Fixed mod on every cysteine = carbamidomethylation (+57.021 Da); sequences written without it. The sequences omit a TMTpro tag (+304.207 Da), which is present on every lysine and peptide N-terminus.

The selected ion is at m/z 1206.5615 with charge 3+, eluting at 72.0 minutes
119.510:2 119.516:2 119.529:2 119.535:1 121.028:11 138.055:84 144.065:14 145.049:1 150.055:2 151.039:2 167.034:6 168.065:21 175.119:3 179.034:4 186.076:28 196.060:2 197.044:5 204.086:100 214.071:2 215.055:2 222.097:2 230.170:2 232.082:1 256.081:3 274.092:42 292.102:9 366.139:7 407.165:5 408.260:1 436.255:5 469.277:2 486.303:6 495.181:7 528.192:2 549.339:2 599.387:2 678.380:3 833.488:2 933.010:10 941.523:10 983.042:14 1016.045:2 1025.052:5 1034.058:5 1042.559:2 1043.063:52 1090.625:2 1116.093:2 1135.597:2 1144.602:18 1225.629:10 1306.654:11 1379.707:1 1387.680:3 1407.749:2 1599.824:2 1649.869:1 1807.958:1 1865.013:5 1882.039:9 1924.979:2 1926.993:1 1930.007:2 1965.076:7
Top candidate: MIEN[+1735.6293]GSLSFLPTLR, probability 0.90
Formula: C145[13C]7H250N24[15N]2O71S
Theoretical neutral mass: 3616.6647 Da
Backbone bonds with an ion: 8 of 13
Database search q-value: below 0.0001
Protein: Biglycan (BGN, P21810)
Location: 267-280
Organism: Homo sapiens
Precursor neutral mass: 3616.663 Da
Order taken from the database: G5-L7, S8-F9, P11-L13
Identified fragments:
119.510 2 unknown
119.516 2 unknown
119.529 2 unknown
119.535 1 unknown
121.028 11 unknown
138.055 84 ox HexNAc fragment
144.065 14 ox HexNAc fragment
145.049 1 unknown
150.055 2 unknown
151.039 2 unknown
167.034 6 unknown
168.065 21 ox HexNAc-2H2O
175.119 3 y1+
179.034 4 unknown
186.076 28 ox HexNAc-H2O
196.060 2 unknown
197.044 5 unknown
204.086 100 ox HexNAc
214.071 2 unknown
215.055 2 unknown
222.097 2 unknown
230.170 2 unknown
232.082 1 unknown
256.081 3 unknown
274.092 42 ox NeuAc-H2O
292.102 9 ox NeuAc
366.139 7 ox HexHexNAc
407.165 5 unknown
408.260 1 a1+
436.255 5 b1+
469.277 2 y4-NH3+
486.303 6 y4+
495.181 7 unknown
528.192 2 ox Hex2HexNAc
549.339 2 b2+
599.387 2 y5+
678.380 3 b3+
833.488 2 y7+
933.010 10 unknown
941.523 10 Y0++
983.042 14 unknown
1016.045 2 unknown
1025.052 5 unknown
1034.058 5 unknown
1042.559 2 unknown
1043.063 52 Y1++
1090.625 2 y10+
1116.093 2 Y1+Fuc++
1135.597 2 unknown
1144.602 18 Y2++
1225.629 10 Y3++
1306.654 11 Y4++
1379.707 1 b10-NH3+
1387.680 3 Y5++
1407.749 2 unknown
1599.824 2 unknown
1649.869 1 unknown
1807.958 1 unknown
1865.013 5 unknown
1882.039 9 Y0+
1924.979 2 unknown
1926.993 1 unknown
1930.007 2 unknown
1965.076 7 unknown

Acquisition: Sample source (organism): Homo sapiens. Recorded for this sample: material: aortic valve leaflet; extract: guanidine HCl extract, glycopeptide enriched (HILIC-Z); multiplexed groups: control valve, noncalcified and calcified regions of diseased valve, pooled reference. The peptides come from proteins digested with trypsin. MS instrument: Orbitrap Ascend | fragmentation: HCD.